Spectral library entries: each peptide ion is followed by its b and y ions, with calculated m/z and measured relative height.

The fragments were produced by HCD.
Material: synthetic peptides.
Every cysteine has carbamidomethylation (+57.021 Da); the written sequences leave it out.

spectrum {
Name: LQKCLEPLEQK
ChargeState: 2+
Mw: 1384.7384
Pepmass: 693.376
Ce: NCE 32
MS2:
147.113 / 13 [y1]
242.150 / 52 [b2]
275.171 / 20 [y2]
404.214 / 9 [y3]
517.298 / 3 [y4]
530.276 / 15 [b4]
572.805 / 38 [y9(2+)]
614.351 / 100 [y5]
743.393 / 21 [y6]
772.402 / 11 [b6]
856.477 / 32 [y7]
1016.508 / 69 [y8]
1111.582 / 4 [b9]
1144.603 / 60 [y9]
}

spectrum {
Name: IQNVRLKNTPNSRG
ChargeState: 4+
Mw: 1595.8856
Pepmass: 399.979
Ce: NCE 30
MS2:
242.150 / 4 [b2]
265.638 / 30 [y5(2+)]
316.162 / 5 [y6(2+)]
319.172 / 9 [y3]
433.215 / 27 [y4]
452.588 / 12 [y12(3+)]
455.261 / 10 [b4]
495.274 / 24 [y13(3+)]
530.268 / 100 [y5]
534.320 / 1 [b9(2+)]
571.823 / 5 [y10(2+)]
611.362 / 9 [b5]
621.357 / 9 [y11(2+)]
631.316 / 15 [y6]
678.379 / 11 [y12(2+)]
745.359 / 11 [y7]
}

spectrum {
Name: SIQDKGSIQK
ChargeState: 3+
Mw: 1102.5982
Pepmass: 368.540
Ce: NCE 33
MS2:
147.113 / 100 [y1]
201.123 / 34 [b2]
275.171 / 32 [y2]
315.166 / 6 [b6(2+)]
329.182 / 4 [b3]
330.706 / 11 [y6(2+)]
388.219 / 5 [y7(2+)]
388.255 / 9 [y3]
452.248 / 5 [y8(2+)]
475.287 / 13 [y4]
532.309 / 73 [y5]
629.325 / 28 [b6]
660.404 / 32 [y6]
775.431 / 22 [y7]
}

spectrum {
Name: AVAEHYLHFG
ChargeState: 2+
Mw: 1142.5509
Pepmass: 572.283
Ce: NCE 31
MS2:
171.113 / 81 [b2]
223.108 / 62 [y2]
242.150 / 34 [b3]
360.167 / 52 [y3]
371.193 / 9 [b4]
387.190 / 34 [y6(2+)]
451.711 / 16 [y7(2+)]
461.233 / 76 [b8(2+)]
473.251 / 19 [y4]
487.230 / 100 [y8(2+)]
508.251 / 15 [b5]
534.767 / 17 [b9(2+)]
536.764 / 29 [y9(2+)]
636.314 / 27 [y5]
671.315 / 30 [b6]
773.373 / 54 [y6]
902.416 / 27 [y7]
921.458 / 37 [b8]
973.453 / 68 [y8]
}

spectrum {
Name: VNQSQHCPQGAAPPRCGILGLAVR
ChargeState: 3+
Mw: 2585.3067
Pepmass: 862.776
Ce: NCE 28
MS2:
175.119 / 9 [y1]
214.119 / 5 [b2]
342.177 / 6 [b3]
429.209 / 3 [b4]
540.238 / 2 [b9(2+)]
557.268 / 2 [b5]
628.414 / 2 [y6]
654.882 / 24 [y12(2+)]
690.401 / 9 [y13(2+)]
694.327 / 12 [b6]
725.919 / 4 [y14(2+)]
754.430 / 10 [y15(2+)]
854.357 / 20 [b7]
866.986 / 100 [y17(2+)]
947.001 / 50 [y18(2+)]
1015.530 / 41 [y19(2+)]
1079.560 / 12 [y20(2+)]
1123.076 / 18 [y21(2+)]
1157.071 / 4 [b22(2+)]
1187.105 / 5 [y22(2+)]
1206.605 / 2 [b23(2+)]
1207.527 / 3 [b11]
1278.564 / 8 [b12]
}

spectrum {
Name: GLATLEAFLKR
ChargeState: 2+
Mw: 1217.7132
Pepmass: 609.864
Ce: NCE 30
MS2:
171.113 / 50 [b2]
175.119 / 30 [y1]
242.150 / 31 [b3]
303.214 / 10 [y2]
343.198 / 29 [b4]
382.227 / 4 [y6(2+)]
416.298 / 11 [y3]
438.769 / 20 [y7(2+)]
456.282 / 9 [b5]
489.293 / 54 [y8(2+)]
524.811 / 79 [y9(2+)]
563.366 / 24 [y4]
581.353 / 8 [y10(2+)]
585.324 / 4 [b6]
634.404 / 57 [y5]
656.361 / 4 [b7]
763.446 / 100 [y6]
803.430 / 3 [b8]
876.530 / 68 [y7]
977.578 / 52 [y8]
1048.615 / 40 [y9]
}

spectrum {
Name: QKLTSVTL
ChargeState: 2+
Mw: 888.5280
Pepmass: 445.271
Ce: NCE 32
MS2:
132.102 / 63 [y1]
233.150 / 100 [y2]
257.161 / 4 [b2]
370.245 / 8 [b3]
379.724 / 2 [b7(2+)]
471.293 / 4 [b4]
558.325 / 8 [b5]
657.393 / 14 [b6]
758.441 / 5 [b7]
761.477 / 2 [y7]
}

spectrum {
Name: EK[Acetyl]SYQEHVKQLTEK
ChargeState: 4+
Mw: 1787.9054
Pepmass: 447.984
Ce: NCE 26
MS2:
147.113 / 10 [y1]
276.155 / 4 [y2]
300.155 / 5 [b2]
309.676 / 1 [y5(2+)]
328.194 / 4 [y8(3+)]
371.208 / 2 [y9(3+)]
373.724 / 4 [y6(2+)]
377.203 / 14 [y3]
387.187 / 1 [b3]
413.895 / 6 [y10(3+)]
423.258 / 7 [y7(2+)]
468.249 / 36 [y11(3+)]
490.287 / 11 [y4]
491.788 / 16 [y8(2+)]
497.260 / 100 [y12(3+)]
553.962 / 10 [y13(3+)]
556.309 / 22 [y9(2+)]
618.346 / 6 [y5]
620.338 / 55 [y10(2+)]
701.870 / 17 [y11(2+)]
745.386 / 3 [y12(2+)]
746.441 / 6 [y6]
845.509 / 3 [y7]
}

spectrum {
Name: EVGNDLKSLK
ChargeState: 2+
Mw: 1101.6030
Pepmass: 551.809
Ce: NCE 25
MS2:
147.113 / 17 [y1]
229.118 / 21 [b2]
260.197 / 6 [y2]
286.140 / 2 [b3]
347.229 / 30 [y3]
409.243 / 6 [y7(2+)]
437.753 / 23 [y8(2+)]
487.287 / 9 [y9(2+)]
756.389 / 2 [b7]
817.478 / 10 [y7]
874.499 / 100 [y8]
956.505 / 2 [b9]
973.568 / 2 [y9]
}

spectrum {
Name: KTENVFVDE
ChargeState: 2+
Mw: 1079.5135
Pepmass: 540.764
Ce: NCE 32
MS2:
148.060 / 49 [y1]
230.150 / 3 [b2]
263.087 / 100 [y2]
360.190 / 4 [b6(2+)]
362.156 / 9 [y3]
473.235 / 7 [b4]
509.224 / 4 [y4]
572.304 / 57 [b5]
719.372 / 43 [b6]
818.441 / 27 [b7]
933.468 / 16 [b8]
}

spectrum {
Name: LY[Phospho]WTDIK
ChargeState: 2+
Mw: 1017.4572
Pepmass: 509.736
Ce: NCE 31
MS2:
147.113 / 49 [y1]
260.197 / 88 [y2]
357.121 / 100 [b2]
375.224 / 13 [y3]
476.271 / 19 [y4]
543.200 / 23 [b3]
644.248 / 5 [b4]
662.351 / 56 [y5]
759.275 / 17 [b5]
905.380 / 59 [y6]
}

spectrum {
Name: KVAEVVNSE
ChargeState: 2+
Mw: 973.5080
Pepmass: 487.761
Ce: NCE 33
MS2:
148.060 / 76 [y1]
228.171 / 8 [b2]
235.092 / 100 [y2]
299.208 / 7 [b3]
313.697 / 1 [b6(2+)]
349.135 / 14 [y3]
428.250 / 22 [b4]
448.204 / 2 [y4]
527.319 / 98 [b5]
626.387 / 55 [b6]
740.430 / 25 [b7]
747.352 / 2 [y7]
827.462 / 9 [b8]
}

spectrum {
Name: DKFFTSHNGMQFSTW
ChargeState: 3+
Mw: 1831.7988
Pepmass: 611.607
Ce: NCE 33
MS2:
205.097 / 100 [y1]
244.129 / 20 [b2]
306.145 / 42 [y2]
391.198 / 14 [b3]
393.177 / 1 [y3]
432.206 / 1 [b7(2+)]
489.227 / 2 [b8(2+)]
517.738 / 9 [b9(2+)]
538.266 / 4 [b4]
540.245 / 2 [y4]
583.258 / 11 [b10(2+)]
647.288 / 19 [b11(2+)]
668.304 / 1 [y5]
720.822 / 4 [b12(2+)]
726.346 / 1 [b6]
764.338 / 2 [b13(2+)]
863.405 / 2 [b7]
1034.469 / 2 [b9]
1165.510 / 4 [b10]
}